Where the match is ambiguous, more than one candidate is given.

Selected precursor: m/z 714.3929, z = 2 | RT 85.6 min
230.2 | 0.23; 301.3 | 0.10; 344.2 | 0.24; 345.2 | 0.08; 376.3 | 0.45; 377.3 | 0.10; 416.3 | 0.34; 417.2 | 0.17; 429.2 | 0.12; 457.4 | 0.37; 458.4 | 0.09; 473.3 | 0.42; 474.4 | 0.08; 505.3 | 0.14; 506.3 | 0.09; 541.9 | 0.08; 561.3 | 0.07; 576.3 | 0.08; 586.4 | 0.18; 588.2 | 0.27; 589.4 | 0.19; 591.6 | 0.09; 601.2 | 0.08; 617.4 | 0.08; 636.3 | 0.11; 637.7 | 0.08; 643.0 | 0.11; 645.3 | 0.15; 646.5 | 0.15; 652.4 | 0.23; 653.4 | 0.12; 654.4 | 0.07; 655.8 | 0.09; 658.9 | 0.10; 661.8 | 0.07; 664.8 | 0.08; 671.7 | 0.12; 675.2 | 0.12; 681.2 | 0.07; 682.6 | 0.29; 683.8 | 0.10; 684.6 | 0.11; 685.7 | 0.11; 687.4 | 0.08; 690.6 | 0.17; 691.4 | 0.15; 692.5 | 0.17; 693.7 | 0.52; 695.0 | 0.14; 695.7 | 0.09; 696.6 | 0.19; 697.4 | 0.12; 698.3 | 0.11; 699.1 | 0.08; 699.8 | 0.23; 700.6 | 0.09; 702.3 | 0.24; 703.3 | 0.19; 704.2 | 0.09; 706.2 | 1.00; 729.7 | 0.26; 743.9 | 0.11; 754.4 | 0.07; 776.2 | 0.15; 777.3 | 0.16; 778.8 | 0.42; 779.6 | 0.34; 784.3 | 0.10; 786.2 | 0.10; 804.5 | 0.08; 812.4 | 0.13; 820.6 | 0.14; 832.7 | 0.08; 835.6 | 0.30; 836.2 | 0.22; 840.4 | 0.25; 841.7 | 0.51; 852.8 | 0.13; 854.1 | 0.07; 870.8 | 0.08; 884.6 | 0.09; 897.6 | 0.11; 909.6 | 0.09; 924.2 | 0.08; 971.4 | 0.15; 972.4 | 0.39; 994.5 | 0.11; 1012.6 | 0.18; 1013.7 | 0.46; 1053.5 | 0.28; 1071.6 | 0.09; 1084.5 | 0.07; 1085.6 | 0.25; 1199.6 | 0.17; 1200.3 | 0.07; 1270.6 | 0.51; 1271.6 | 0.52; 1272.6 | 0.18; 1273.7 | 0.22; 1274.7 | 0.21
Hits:
1) (+229.16)-NLMGMFEK(+229.16)	favoured, 80%
Measured neutral mass: 1426.771 Da
Peaks accounted for: 706.2 = precursor-NH3++; 376.3 = y1; 457.4 = b2; 588.2 = b3; 840.4 = y5; 344.2 = b1; 652.4 = y3; 971.4 = y6; 645.3 = b4; 505.3 = y2; 653.4 = y3 13C; 429.2 = a2; 377.3 = y1 13C; 458.4 = b2 13C; 1084.5 = y7

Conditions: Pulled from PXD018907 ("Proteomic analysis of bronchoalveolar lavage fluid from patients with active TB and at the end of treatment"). Species sampled: Homo sapiens. Experimental condition: material: bronchoalveolar lavage fluid supernatant; mixed groups: active TB pretreatment and end of treatment in one TMT set; extract: albumin and IgG depleted, C18 StageTip fractionated peptides; fraction: fraction 8. Cleavage enzyme: trypsin. Instrument: Orbitrap Fusion Lumos, CID. Fragment m/z values are accurate only to about 0.5.